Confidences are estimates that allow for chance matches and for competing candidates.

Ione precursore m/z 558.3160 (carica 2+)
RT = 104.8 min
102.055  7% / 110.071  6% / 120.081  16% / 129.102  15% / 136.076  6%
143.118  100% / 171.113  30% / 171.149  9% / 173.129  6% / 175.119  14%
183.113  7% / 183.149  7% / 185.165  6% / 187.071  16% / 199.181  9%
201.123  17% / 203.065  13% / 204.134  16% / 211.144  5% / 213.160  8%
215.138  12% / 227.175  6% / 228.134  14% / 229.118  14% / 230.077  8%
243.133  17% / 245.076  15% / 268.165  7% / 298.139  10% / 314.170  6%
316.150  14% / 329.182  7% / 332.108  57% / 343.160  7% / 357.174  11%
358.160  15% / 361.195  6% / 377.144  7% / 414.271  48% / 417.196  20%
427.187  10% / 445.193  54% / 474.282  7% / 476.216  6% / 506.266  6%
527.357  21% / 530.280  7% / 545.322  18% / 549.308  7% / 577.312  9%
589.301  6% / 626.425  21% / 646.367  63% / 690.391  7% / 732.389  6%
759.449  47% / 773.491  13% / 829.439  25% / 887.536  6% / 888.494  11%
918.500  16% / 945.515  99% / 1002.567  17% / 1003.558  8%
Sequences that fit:
1) GIGEITALWR (confidence 99%)
PTMs: none
Monoisotopic mass: 1114.6135 Da
Error: +3.5 ppm
Share of listed intensity explained: 40%
Bonds covered: 8 of 9
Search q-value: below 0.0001
Measured neutral mass: 1114.617 Da
Order not fixed by the main ion series: G1-I2
Matched peaks:
175.12 y1 +R
361.20 y2 +W
474.28 y3 +L
545.32 y4 +A
646.37 y5 +T
759.45 y6 +I
888.49 y7 +E
945.52 y8 +G
171.11 b2 +GI
228.13 b3 +G
357.17 b4 +E
143.12 a2
329.18 a4
549.31 precursor-H2O++
102.06 imm(E)
Probably mixed in: LDNFVLPIGK [z=2] - y2 204.13, b2 229.12, b3 343.16, y4 414.27, y5 527.36, b5 589.30, y6 626.43, y7 773.49, y8 887.54, y9 1002.57

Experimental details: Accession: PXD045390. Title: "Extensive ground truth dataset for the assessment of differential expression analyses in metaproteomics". The digest was prepared with trypsin. Recorded with HCD fragmentation (instrument: Orbitrap Exploris 480).